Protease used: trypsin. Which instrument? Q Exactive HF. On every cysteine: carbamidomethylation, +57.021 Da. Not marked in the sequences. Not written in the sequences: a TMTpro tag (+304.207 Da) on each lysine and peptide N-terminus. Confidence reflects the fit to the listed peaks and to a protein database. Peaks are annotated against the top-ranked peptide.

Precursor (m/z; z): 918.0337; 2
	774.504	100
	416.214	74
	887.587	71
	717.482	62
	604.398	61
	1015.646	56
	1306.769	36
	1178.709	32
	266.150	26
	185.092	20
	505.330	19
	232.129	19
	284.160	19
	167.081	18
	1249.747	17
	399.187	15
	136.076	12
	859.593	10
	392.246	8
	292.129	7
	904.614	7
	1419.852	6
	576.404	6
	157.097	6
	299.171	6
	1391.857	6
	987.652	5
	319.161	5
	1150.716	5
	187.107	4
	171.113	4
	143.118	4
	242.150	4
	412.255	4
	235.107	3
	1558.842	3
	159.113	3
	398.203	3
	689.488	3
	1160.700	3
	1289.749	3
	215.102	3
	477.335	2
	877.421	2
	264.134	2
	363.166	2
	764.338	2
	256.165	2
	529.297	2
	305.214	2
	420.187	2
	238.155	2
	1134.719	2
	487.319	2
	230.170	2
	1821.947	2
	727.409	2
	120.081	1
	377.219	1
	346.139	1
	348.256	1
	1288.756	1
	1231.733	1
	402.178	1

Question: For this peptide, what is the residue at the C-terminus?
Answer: It is asparagine (N).

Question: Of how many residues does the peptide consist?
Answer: A total of 15 residues.

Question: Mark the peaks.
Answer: 136.076 immonium Y, 143.118 int IG-CO, 157.097 int PS-CO, 159.113 int SV-CO, 167.081 int PS-H2O, 171.113 int IG, 185.092 int PS, 187.107 int SV, 215.102 y2-NH3, 232.129 y2, 235.107 int YA, 242.150 int LQ, 264.134 int QY-CO, 266.150 int PSV-H2O, 284.160 int PSV, 292.129 int QY, 299.171 int GLQ, 305.214 tag ion, 319.161 y3, 363.166 int QYA, 392.246 b1, 398.203 y4-H2O, 399.187 y4-NH3, 412.255 int IGLQ, 416.214 y4, 420.187 int QYAG, 477.335 a2, 487.319 b2-H2O, 505.330 b2, 529.297 y5, 576.404 a3, 604.398 b3, 689.488 a4, 717.482 b4, 774.504 b5, 859.593 a6, 887.587 b6, 987.652 a7, 1015.646 b7, 1150.716 a8, 1160.700 b8-H2O, 1178.709 b8, 1231.733 b9-H2O, 1249.747 b9, 1288.756 b10-H2O, 1289.749 b10-NH3, 1306.769 b10, 1391.857 a11, 1419.852 b11

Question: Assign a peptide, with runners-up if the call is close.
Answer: SLVIGLQYAGIPSVN, probability 0.99

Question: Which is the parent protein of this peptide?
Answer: Synapsin-1 (Syn1, P09951), residues 200 to 214.

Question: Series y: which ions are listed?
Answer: y2, y3, y4 and y5.